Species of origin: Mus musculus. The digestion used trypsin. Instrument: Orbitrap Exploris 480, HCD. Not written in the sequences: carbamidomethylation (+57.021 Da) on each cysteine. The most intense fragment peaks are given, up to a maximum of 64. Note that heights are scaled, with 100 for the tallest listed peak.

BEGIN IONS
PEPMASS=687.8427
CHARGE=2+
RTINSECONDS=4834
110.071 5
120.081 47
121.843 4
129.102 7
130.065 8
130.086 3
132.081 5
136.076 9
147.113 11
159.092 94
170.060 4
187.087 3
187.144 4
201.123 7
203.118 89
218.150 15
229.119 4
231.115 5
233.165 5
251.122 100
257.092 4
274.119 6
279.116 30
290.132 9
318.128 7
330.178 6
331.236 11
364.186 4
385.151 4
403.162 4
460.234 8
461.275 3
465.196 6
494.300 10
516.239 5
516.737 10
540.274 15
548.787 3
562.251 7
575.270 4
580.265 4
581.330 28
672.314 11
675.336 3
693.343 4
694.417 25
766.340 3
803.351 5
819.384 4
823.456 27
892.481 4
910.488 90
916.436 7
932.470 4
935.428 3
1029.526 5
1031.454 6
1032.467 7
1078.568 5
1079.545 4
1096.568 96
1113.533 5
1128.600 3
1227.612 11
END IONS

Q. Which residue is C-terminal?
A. K, lysine.

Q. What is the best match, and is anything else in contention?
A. FMWSEISYLAK [99%]

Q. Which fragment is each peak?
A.
- a2, 251.122
- y9, 1096.568
- imm. W, 159.092
- y8, 910.488
- imm. F, 120.081
- b2, 279.116
- y5, 581.330
- y7, 823.456
- y6, 694.417
- y2, 218.150
- y9-NH3²⁺, 540.274
- y10, 1227.612
- y3, 331.236
- y1, 147.113
- y4, 494.300
- int MW-CO, 290.132
- imm. Y, 136.076
- y1-H2O, 129.102
- int MW, 318.128
- y2-NH3, 201.123
- int WS, 274.119
- b3, 465.196
- int ISY, 364.186
- int WSE, 403.162
- y8-H2O, 892.481
- int WSE-H2O, 385.151
- y9-NH3, 1079.545
- y9²⁺, 548.787
- y1-NH3, 130.086

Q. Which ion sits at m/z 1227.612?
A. The peak at m/z 1227.612 comes from y10, that is, the last 10 residues (MWSEISYLAK), charge 1+.

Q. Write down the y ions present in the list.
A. y1, y2, y3, y4, y5, y6, y7, y8, y9 and y10.

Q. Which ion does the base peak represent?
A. m/z 251.122 corresponds to a2, i.e. the first 2 residues (FM), charge 1+, minus CO.

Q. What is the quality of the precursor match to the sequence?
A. Calculated m/z 687.8418 implies an error of +1.4 ppm.